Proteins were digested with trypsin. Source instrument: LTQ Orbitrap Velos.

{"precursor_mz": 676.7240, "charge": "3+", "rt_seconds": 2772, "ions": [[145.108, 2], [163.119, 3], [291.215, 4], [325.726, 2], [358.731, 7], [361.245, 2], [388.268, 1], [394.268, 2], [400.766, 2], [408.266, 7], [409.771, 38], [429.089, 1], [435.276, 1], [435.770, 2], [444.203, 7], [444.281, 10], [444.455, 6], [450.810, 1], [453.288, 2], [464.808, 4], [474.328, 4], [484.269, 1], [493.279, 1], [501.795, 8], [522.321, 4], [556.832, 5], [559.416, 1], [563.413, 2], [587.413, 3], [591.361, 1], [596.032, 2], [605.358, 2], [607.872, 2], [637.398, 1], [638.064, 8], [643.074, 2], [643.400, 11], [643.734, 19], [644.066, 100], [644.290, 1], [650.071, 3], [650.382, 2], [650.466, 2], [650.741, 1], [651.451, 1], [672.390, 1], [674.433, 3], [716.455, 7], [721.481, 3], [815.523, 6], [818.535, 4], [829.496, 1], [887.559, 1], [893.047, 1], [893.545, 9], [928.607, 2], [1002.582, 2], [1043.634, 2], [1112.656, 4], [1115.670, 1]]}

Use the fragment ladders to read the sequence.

The 3+ precursor at m/z 676.7240 corresponds to a neutral mass of 2027.150 Da.

In the y series, reading runs from the C-terminus and begins at water plus a proton (19.018):
y1 291.215: +272.197 = K(+144.10)
y2 563.413: +272.198 = K(+144.10)
y4 721.481: +158.068 = possibly A + S, or G + T
y5 818.535: +97.054 = P
Spacing between the final y ion and MH+: 1209.62 = residues not identified by this step

The b ladder begins at 1.007 (a proton) and is read from the N-terminus:
b2 474.328: +473.321 = possibly G + K(+144.10), after taking off the terminal +144.10
b3 587.413: +113.085 = L/I
b4 716.455: +129.042 = E
b5 815.523: +99.068 = V
b6 928.607: +113.084 = L/I
b7 1043.634: +115.027 = D

Joining the ladders at b 1043.634 and y 818.535: 167.00 = S(+79.97)

That gives [gap 473.321]LEVLDS[+79.9663]P[gap 158.068]K[+144.1021]K[+144.1021]; these steps do not settle the rest. Mass does not tell L from I, so L stands for either.

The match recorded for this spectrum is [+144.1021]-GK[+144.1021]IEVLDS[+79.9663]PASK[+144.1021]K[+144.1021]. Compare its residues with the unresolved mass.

- [+144.1021]-GK[+144.1021]: calculated 473.321, observed 473.321
- AS: calculated 158.069, observed 158.068
Peptide mass: 2027.152 Da (calculated).

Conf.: 0.99
Interpreted peaks:
y1 291.22
y2 563.41
y3^2 325.73
y4 721.48
y4^2 361.25
y5 818.54
y5^2 409.77
b2 474.33
b3 587.41
b4 716.46
b4^2 358.73
b5 815.52
b5^2 408.27
b6 928.61
b6^2 464.81
b7 1043.63
b7^2 522.32
y5-18^2 400.77
y6-98 887.56
y6-98^2 444.28
y6-18^2 484.27
y7-98 1002.58
y7-98^2 501.80
y8-98 1115.67
y9-98^2 607.87
y10-98^2 672.39
b8-98 1112.66
b8-98^2 556.83
b9-98^2 605.36
a3 559.42
precursor-98^3 644.07
tag ion 145.11